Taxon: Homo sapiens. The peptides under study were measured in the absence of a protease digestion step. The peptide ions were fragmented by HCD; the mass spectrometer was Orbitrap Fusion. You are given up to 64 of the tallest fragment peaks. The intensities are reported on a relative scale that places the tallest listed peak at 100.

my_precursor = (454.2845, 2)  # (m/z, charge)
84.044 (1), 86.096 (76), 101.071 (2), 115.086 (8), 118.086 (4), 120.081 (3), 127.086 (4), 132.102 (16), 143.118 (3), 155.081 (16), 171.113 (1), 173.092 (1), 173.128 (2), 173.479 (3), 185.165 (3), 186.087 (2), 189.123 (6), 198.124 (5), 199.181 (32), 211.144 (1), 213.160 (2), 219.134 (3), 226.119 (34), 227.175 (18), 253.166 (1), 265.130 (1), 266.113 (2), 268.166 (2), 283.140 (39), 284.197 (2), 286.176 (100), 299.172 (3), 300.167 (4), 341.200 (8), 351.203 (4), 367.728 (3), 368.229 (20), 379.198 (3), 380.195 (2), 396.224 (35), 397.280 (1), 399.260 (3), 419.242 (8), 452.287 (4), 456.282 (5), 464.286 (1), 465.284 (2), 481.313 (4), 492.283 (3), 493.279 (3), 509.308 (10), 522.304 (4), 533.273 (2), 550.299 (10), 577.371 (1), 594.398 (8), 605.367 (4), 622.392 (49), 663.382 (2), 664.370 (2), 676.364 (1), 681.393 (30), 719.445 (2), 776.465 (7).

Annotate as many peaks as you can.
y1 132.102
y2 189.123
y3 286.176
y4 399.260
y5 456.282
y7 681.393
b2 227.175
b4 452.287
b5 509.308
b6 622.392
b7 719.445
b8 776.465
y2-H2O 171.113
y3-H2O 268.166
y7-NH3 664.370
b5-NH3 492.283
b6-NH3 605.367
a2 199.181
a5 481.313
a6 594.398
int PG-CO 127.086
int PG 155.081
int QG 186.087
int PQ-CO 198.124
int LP 211.144
int PQ 226.119
int PQG 283.140
int QGL 299.172
int LPQG 396.224
int PQGLP 493.279
int PQGLPG 550.299
Q-NH3 immonium 84.044
L/I immonium 86.096
Q immonium 101.071

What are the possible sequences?
LLPQGLPGL (0.99)

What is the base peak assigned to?
The peak at m/z 286.176 is the ion y3, which here means the last 3 residues (PGL), charge 1+.

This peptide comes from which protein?
Antigen peptide transporter 2 (TAP2, Q03519), residues 30 to 38.